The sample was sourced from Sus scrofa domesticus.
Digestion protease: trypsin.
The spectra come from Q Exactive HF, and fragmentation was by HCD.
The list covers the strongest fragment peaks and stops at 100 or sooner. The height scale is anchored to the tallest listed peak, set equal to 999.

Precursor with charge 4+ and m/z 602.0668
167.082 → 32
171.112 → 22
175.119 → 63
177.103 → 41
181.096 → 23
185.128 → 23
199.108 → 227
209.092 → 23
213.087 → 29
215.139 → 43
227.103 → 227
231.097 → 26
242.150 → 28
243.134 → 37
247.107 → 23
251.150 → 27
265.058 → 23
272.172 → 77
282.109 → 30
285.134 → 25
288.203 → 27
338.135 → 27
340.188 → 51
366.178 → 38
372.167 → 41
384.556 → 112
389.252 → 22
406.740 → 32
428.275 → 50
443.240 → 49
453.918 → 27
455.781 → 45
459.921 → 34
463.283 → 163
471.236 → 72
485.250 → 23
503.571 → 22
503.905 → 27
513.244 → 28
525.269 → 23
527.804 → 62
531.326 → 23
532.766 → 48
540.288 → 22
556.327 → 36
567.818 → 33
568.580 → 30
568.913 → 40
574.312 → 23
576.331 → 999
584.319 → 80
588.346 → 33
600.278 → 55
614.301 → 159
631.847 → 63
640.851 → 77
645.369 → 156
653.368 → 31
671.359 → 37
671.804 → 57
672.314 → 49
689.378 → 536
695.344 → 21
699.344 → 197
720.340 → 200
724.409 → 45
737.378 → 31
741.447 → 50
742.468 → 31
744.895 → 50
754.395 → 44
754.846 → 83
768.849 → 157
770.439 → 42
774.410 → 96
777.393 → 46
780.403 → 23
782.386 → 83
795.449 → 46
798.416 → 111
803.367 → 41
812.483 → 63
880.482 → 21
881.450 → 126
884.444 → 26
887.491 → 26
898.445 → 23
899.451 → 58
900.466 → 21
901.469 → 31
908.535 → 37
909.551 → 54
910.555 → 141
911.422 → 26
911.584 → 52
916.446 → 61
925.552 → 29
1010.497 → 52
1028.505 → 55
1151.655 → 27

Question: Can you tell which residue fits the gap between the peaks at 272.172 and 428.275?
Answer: The gap amounts to 156.103; the matching residue is arginine (R) at residue mass 156.101.

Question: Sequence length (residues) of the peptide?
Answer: Residues: 21.

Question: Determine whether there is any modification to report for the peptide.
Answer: No.

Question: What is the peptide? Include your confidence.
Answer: VSFHLDVTEPEPELAALERPR, probability 99%

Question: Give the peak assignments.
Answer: 576.331 -> y10 2+; 689.378 -> y12 2+; 199.108 -> internal EP-CO; 227.103 -> internal EP; 699.344 -> b6; 463.283 -> y8 2+; 881.450 -> b8-H2O; 384.556 -> y10 3+; 798.416 -> b7; 584.319 -> b5; 272.172 -> y2; 640.851 -> y11 2+; 471.236 -> b4; 175.119 -> y1; 631.847 -> y11-H2O 2+; 527.804 -> y9 2+; 1028.505 -> b9; 1010.497 -> b9-H2O; 340.188 -> internal PEL; 428.275 -> y3; 744.895 -> y13-H2O 2+; 443.240 -> a4; 795.449 -> y7-NH3; 724.409 -> y6-NH3; 215.139 -> internal EL-CO; 372.167 -> internal SFH; 366.178 -> internal HLD; 908.535 -> y8-NH3; 243.134 -> internal EL; 556.327 -> a5; 459.921 -> y12 3+; 567.818 -> y10-NH3 2+; 406.740 -> y7 2+; 653.368 -> y5-NH3; 925.552 -> y8; 213.087 -> internal TE-H2O; 513.244 -> internal FHLD; 251.150 -> internal HL; 1151.655 -> y10; 231.097 -> internal TE; 285.134 -> internal FH; 209.092 -> internal EP-H2O; 185.128 -> internal LA; 780.403 -> b7-H2O; 485.250 -> internal SFHL; 540.288 -> y4-NH3

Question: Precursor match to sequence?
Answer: The expected m/z is 602.0669, making the error -0.2 ppm.